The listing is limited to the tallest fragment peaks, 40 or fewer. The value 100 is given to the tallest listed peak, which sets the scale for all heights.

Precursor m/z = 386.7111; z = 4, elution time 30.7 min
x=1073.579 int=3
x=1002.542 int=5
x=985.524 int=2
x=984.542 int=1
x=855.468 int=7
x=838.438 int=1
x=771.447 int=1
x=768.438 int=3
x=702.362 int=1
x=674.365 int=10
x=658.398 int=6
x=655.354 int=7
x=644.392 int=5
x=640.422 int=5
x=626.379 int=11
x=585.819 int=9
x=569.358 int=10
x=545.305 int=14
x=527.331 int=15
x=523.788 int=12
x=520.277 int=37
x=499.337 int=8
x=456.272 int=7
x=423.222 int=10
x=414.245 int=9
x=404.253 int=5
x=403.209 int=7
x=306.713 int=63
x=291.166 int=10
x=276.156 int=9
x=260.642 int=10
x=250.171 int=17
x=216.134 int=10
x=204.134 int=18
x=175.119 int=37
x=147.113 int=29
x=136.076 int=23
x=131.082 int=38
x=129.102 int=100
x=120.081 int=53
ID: SASKPAFSINHLSGK
Reliability: 99%
Modifications: none
Precursor mass error: -0.1 ppm
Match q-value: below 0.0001
Protein match: SUN domain-containing protein 1 (Sun1, Q9D666)
Position in protein: 97-111
Organism: Mus musculus
Measured neutral mass: 1542.815 Da
Peaks accounted for: 120.081 immonium F; 129.102 y1-H2O; 131.082 a2; 147.113 y1; 204.134 y2; 291.166 y3; 404.253 y4; 585.819 y11++; 655.354 y6; 768.438 y7; 838.438 y8-NH3; 855.468 y8; 985.524 b10-H2O; 1002.542 y9; 1073.579 y10
Probably mixed in: RKEILPFEK/3 at m/z 387.23, with 276.156 y2; 414.245 b3; 423.222 y3; 520.277 y4; 527.331 b4

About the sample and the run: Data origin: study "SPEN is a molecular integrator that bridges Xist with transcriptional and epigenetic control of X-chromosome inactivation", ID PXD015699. The sample originates from Mus musculus. Recorded for this sample: material: nuclear extract; extract: GFP-trap immunoprecipitate. Cleavage enzyme: trypsin. Instrument: Q Exactive HF-X, HCD.